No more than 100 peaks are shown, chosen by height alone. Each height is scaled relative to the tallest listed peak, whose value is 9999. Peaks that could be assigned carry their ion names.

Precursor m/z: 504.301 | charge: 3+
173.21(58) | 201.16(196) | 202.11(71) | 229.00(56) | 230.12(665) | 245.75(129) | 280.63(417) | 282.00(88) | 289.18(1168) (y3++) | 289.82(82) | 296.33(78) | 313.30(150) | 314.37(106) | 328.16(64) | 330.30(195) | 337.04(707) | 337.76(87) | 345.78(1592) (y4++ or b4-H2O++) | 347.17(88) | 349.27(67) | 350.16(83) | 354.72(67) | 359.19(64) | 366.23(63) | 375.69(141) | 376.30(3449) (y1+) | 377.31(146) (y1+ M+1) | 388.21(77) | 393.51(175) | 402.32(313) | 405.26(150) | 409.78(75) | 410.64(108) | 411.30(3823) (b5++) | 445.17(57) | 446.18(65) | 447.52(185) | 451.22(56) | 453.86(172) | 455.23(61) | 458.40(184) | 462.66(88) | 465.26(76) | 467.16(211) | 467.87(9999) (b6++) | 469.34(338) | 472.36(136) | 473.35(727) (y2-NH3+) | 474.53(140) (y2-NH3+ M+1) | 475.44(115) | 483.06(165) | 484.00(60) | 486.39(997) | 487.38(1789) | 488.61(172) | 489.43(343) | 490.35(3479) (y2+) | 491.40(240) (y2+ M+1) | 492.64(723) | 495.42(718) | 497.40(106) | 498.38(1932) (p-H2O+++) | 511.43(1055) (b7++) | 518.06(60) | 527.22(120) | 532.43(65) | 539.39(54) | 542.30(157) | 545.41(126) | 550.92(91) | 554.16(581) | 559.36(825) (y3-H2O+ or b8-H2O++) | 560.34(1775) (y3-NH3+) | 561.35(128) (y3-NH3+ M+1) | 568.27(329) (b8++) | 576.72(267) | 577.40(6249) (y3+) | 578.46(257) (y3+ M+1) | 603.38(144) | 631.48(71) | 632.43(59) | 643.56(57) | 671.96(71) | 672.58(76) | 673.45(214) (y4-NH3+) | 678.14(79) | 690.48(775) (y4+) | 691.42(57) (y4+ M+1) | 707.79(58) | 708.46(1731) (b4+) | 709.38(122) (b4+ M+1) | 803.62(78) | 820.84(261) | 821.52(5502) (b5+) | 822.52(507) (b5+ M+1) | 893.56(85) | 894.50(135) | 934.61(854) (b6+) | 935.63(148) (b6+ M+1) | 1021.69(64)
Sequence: (+229.16)-DISYLISNK(+229.16)
Probability: 99%
Alternatives: none close
Modifications: a TMT 6/10/11-plex tag on the N-terminus and a TMT 6/10/11-plex tag on K9 | Molecular formula: C63[13C]8H117N13[15N]2O20 | Calculated monoisotopic mass: 1509.8808 Da

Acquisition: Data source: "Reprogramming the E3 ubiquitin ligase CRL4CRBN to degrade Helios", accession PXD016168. The sample comes from Homo sapiens. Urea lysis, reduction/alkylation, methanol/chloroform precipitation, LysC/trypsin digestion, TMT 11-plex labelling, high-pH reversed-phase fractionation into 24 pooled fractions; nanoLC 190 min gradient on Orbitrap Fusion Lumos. Sample details: run type: fraction series; strain: Jurkat; material: cells; health: T-cell acute lymphoblastic leukemia cell line; time: 4 hours; tmt channels: vehicle (DMSO) x3, ALV1 1 µM, ALV2 1 µM; fraction: 10. Digest: trypsin. Fragmentation was carried out by CID, with Orbitrap Fusion Lumos as the instrument. Fragment tolerance: 0.5 m/z.